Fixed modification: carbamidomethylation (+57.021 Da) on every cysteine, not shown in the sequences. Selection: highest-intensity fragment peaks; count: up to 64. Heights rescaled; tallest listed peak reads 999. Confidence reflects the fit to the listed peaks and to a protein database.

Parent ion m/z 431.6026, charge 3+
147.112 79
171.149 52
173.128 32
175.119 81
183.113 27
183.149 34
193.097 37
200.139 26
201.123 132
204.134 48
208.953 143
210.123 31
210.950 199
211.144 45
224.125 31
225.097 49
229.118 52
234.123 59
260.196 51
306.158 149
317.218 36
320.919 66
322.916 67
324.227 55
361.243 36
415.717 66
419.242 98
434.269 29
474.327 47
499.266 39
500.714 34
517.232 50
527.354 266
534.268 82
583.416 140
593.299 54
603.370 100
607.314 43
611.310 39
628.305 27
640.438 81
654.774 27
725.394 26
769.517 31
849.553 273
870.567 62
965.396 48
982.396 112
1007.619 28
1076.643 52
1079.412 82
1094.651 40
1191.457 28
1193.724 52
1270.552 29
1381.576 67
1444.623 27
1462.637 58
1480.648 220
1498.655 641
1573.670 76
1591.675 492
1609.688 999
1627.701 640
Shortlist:
* VVSHTSVPLLLK, probability 90%
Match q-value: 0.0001; Organism: Homo sapiens; Order taken from the database: P8-L10
Peak identities: b6(2+) at 306.158 | y5 at 583.416 | y1 at 147.112 | y8 at 870.567 | b6-H2O at 593.299 | y11 at 1193.724 | a2 at 171.149 | y10-H2O at 1076.643 | y2 at 260.196 | y10 at 1094.651 | b6 at 611.310 | y7 at 769.517 | y9 at 1007.619

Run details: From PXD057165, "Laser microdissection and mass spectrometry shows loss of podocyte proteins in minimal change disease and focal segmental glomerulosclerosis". The origin of the sample is Homo sapiens. Conditions of this sample: material: kidney glomeruli (laser-microdissected, FFPE biopsy); clinical group: membranous nephropathy. The proteins had been digested by trypsin. Measurements were performed with Q Exactive as the instrument.